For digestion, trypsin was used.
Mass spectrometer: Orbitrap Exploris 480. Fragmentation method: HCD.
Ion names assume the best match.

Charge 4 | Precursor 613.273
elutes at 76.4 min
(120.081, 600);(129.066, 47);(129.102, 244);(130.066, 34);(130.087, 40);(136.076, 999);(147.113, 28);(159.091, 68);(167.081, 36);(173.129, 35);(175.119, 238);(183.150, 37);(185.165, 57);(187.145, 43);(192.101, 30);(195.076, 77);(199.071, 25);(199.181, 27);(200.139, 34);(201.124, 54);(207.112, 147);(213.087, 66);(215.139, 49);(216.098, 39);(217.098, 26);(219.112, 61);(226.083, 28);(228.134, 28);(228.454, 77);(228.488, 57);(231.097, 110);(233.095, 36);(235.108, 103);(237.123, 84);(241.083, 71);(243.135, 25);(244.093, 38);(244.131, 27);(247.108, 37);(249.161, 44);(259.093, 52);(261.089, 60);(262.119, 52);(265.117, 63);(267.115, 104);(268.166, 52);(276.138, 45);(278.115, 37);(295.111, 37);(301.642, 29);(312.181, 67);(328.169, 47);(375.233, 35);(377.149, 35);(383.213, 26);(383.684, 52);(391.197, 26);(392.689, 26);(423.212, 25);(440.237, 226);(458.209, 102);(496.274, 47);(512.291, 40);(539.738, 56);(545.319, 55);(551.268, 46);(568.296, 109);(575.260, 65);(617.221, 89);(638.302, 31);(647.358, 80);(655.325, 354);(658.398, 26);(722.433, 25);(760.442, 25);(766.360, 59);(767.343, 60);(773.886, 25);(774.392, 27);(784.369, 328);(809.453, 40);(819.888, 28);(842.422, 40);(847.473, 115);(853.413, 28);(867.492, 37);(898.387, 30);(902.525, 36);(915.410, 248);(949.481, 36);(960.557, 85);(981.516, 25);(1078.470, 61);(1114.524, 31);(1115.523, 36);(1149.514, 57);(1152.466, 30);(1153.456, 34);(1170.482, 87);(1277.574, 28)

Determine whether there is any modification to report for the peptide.
No, there is none to report.

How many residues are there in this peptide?
20 residues long.

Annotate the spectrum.
175.119,y1 +R
312.181,y2 +H
383.213,y3 +A
440.237,y4 +G
568.296,y5 +Q
655.325,y6 +S
328.169,y6(2+)
219.112,y6(3+)
784.369,y7 +E
392.689,y7(2+)
915.410,y8 +M
458.209,y8(2+)
1078.470,y9 +Y
539.738,y9(2+)
1149.514,y10 +A
575.260,y10(2+)
259.093,b2 +EE
898.387,b14(2+)
423.212,y4-17
551.268,y5-17
276.138,y5-17(2+)
638.302,y6-17
766.360,y7-18
767.343,y7-17
383.684,y7-18(2+)
241.083,b2-18
617.221,b5-18
1170.482,b9-18
231.097,a2
129.066,internal GA
207.112,internal AY-28
216.098,internal SQ
233.095,internal ME-28
235.108,internal AY
244.131,internal DK
261.089,internal ME
262.119,internal FN
267.115,internal YM-28
295.111,internal YM
377.149,internal FND
391.197,internal FDK
120.081,imm. F
136.076,imm. Y

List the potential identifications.
EEFNDFDKYIAYMESQGAHR
Confidence in the match: near certain, 99%
Probably mixed in: QDIVLTTYNILTHDYGTKGDSPLHSIR (5+, m/z 612.32): b2 244.093, y3 375.233, y4 512.291, y6 722.433, y9 981.516